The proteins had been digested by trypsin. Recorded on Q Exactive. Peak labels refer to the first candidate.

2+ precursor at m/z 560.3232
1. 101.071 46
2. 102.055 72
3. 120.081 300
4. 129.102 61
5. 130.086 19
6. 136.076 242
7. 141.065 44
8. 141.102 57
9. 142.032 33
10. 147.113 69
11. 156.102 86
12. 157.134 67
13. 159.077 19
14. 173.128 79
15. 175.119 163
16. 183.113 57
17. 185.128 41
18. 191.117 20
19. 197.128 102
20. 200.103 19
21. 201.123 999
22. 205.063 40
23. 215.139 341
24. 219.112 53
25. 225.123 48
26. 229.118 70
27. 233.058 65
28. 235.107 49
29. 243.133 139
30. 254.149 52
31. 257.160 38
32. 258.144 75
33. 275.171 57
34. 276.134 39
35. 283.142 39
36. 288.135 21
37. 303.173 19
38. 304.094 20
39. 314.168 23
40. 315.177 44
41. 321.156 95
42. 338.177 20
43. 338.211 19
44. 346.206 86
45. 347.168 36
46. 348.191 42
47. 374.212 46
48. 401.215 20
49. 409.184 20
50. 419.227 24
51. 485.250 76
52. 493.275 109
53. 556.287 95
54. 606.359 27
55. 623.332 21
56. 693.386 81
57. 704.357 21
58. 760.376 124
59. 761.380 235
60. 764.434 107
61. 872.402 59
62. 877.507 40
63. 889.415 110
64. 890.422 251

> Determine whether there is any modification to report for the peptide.
Negative.

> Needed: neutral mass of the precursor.
M = (m/z − 1.00728) × 2 = 1118.632 Da.

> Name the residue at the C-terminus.
Lysine (K).

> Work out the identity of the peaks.
mz,ion
147.113,y1
275.171,y2
346.206,y3
493.275,y4
606.359,y5
693.386,y6
764.434,y7
877.507,y8
243.133,b2
129.102,y1-H2O
130.086,y1-NH3
257.160,y2-H2O
258.144,y2-NH3
225.123,b2-H2O
338.211,b3-H2O
102.055,a1
215.139,a2
347.168,internal-FAQ
348.191,internal-SIF
419.227,internal-ASIF
101.071,imm Q
120.081,imm F

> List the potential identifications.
{"ELLASIFAQK": "99%"}
Probable co-eluting peptide: DIEGFAFYR (2+, m/z 559.27): y1 175.119, b2 229.118, y3 485.250, y4 556.287, y6 760.376, y7 889.415